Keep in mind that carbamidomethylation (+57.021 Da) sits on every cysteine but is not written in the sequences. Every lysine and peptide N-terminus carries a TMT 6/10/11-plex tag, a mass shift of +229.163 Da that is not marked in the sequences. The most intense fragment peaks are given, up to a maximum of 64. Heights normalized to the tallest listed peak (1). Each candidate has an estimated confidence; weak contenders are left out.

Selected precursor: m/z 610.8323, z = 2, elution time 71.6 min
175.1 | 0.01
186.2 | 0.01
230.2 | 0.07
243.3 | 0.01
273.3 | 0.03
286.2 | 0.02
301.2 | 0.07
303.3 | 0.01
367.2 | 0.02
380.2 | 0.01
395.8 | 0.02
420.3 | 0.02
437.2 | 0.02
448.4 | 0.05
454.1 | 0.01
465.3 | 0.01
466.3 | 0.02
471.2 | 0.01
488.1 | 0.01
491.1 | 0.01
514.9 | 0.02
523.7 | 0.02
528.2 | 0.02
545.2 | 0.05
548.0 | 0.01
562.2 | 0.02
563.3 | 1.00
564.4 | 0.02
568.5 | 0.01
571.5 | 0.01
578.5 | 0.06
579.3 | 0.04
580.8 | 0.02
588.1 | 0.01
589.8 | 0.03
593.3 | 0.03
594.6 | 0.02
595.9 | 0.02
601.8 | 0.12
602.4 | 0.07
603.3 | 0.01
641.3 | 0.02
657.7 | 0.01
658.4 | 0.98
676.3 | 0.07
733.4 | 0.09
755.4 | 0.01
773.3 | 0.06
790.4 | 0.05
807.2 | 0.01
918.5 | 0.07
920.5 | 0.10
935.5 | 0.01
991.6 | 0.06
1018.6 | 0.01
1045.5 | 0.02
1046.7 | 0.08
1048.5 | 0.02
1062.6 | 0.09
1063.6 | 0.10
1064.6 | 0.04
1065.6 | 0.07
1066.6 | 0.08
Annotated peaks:
ion	m/z
y6	658.4
y7 +D	773.3
y8 +F	920.5
b1 +A	301.2
b2 +F	448.4
b3 +D	563.3
b4 +L	676.3
b5 +G	733.4
b6 +G	790.4
b7 +Q	918.5
b8 +Q	1046.7
y2-NH3	286.2
a2	420.3
prec-H2O^2	601.8
b3 isotope	564.4
Peptide: AFDLGGQQR (very strong)
PTMs: only the fixed ones
Intensity explained: 68%
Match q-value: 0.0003
Source protein: Arf/Sar family (PAPYR_5737, A0ABQ8UMG8)
Taxon: Paratrimastix pyriformis
Precursor neutral mass: 1219.650 Da
Order taken from the database: none

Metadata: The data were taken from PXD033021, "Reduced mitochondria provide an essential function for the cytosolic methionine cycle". Source organism: Paratrimastix pyriformis. Digested with trypsin. For these measurements the instrument was Orbitrap Fusion and fragmentation was done by CID. Expect fragment mass errors of up to 0.5 m/z.